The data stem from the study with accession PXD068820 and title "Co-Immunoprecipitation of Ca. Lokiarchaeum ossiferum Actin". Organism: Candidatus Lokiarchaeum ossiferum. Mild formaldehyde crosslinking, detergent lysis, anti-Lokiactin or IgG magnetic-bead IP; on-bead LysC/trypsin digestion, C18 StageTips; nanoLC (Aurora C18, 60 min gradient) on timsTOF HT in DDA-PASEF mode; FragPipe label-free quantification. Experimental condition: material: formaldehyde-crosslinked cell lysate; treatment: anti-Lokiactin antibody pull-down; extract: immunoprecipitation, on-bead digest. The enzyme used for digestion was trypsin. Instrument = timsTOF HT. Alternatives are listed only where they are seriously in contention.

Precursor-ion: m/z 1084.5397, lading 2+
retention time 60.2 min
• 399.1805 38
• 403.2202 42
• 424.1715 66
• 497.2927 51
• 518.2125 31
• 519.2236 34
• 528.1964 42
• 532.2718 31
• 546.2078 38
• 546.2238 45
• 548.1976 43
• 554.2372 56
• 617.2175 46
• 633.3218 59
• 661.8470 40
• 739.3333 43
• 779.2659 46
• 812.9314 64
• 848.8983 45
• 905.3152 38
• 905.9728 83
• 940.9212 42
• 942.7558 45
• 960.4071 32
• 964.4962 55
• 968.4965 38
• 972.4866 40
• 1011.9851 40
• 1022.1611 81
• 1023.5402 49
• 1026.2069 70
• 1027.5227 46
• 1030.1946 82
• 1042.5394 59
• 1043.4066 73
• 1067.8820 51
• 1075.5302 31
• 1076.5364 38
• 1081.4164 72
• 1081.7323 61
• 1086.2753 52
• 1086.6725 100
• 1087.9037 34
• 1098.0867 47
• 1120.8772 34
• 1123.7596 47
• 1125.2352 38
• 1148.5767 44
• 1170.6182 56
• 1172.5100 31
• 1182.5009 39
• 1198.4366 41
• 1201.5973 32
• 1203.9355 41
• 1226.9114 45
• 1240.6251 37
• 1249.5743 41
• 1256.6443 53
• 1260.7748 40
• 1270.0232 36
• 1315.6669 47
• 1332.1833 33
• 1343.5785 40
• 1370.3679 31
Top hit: NTENSPIDPVDQILIDAADK (confidence 0.60); or something else (confidence 0.40)
Peak labels: 528.1964 [b5-H2O]; 546.2078 [b5]; 739.3333 [b7-NH3]; 968.4965 [y18-NH3²⁺]; 1027.5227 [y19²⁺]; 1075.5302 [prec-H2O²⁺]